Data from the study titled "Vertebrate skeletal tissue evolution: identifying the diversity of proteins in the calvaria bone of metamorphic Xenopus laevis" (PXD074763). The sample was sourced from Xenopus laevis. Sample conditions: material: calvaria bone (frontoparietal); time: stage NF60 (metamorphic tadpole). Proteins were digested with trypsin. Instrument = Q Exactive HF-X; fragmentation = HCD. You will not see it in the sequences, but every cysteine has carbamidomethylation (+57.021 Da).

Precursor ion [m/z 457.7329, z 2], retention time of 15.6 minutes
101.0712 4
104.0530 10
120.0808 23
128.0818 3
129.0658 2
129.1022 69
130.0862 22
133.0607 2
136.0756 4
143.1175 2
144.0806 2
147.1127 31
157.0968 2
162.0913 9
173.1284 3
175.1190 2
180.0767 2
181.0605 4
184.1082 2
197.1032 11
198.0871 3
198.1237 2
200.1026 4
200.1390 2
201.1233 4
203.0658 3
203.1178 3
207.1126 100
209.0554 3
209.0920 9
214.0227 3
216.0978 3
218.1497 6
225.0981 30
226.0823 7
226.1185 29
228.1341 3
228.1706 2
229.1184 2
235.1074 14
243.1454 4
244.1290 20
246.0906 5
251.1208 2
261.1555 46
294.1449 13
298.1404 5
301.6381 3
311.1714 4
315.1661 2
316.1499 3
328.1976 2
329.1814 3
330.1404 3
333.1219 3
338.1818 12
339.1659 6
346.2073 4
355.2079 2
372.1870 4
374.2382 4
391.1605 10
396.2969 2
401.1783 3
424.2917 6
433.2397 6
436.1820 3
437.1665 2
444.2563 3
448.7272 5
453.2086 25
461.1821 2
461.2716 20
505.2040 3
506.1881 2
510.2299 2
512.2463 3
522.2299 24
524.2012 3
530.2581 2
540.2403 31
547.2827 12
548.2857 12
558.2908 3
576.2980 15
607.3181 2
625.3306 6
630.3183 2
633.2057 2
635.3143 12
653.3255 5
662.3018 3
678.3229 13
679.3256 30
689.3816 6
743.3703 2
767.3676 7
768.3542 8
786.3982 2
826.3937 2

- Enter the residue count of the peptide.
  It has 8 residues.

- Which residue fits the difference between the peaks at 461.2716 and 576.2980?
  With a residue mass of 115.0269, aspartate (D) matches the gap of 115.0264.

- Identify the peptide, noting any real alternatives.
  1. [-17.0265]-QNLDSINK - near certain

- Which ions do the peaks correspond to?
  147.1127 y1+, 261.1555 y2+, 374.2382 y3+, 461.2716 y4+, 576.2980 y5+, 689.3816 y6+, 226.0823 b2+, 339.1659 b3+, 768.3542 b7+, 129.1022 y1-H2O+, 130.0862 y1-NH3+, 243.1454 y2-H2O+, 244.1290 y2-NH3+, 558.2908 y5-H2O+, 786.3982 y7-NH3+, 209.0554 b2-NH3+, 436.1820 b4-H2O+, 437.1665 b4-NH3+, 524.2012 b5-NH3+, 198.0871 a2+, 311.1714 a3+, 448.7272 precursor-H2O++, 298.1404 int(LDS-H2O), 315.1661 int(SIN), 316.1499 int(LDS), 101.0712 Q immonium

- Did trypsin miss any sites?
  None.

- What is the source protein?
  MGC86518 protein (serpinf2.S, Q66IN0), residues 446 to 453 (shared; other genes: 1).

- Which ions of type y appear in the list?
  y1, y2, y3, y4, y5 and y6.

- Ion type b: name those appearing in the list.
  b2, b3 and b7.